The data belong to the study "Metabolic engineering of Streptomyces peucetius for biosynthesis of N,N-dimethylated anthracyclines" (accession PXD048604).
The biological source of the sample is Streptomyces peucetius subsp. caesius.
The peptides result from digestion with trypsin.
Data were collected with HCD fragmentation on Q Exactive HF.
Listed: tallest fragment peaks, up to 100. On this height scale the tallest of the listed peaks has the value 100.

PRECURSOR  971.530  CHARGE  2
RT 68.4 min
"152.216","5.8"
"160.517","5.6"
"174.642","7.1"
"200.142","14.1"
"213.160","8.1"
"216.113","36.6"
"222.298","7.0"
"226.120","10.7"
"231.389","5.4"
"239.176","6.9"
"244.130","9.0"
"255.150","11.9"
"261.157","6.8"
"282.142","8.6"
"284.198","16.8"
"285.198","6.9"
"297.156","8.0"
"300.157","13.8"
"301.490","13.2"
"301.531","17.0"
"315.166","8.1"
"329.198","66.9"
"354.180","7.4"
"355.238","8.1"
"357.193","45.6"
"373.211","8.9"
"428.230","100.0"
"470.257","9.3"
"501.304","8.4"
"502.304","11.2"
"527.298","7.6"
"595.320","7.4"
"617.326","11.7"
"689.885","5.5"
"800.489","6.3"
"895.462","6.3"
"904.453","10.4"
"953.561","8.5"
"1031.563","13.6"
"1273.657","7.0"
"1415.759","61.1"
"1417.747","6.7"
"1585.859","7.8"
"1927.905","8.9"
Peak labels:
| m/z | ion |
|---|---|
| 261.157 | y3 +GGK |
| 502.304 | y6 +AAV |
| 617.326 | y7 +D |
| 904.453 | y10 +GMV |
| 1415.759 | y15 |
| 1585.859 | y17 +AV |
| 357.193 | b2 +(cam)-WI |
| 428.230 | b3 +A |
| 527.298 | b4 +V |
| 244.130 | y3-NH3 |
| 216.113 | a1 |
| 329.198 | a2 |
| 213.160 | int VL |
| 284.198 | int IAV |
| 300.157 | int PTT |
Assignment: (cam)-WIAVPTTVLGMVDAAVGGK
Certainty: uncertain
Observed mass: 1941.045 Da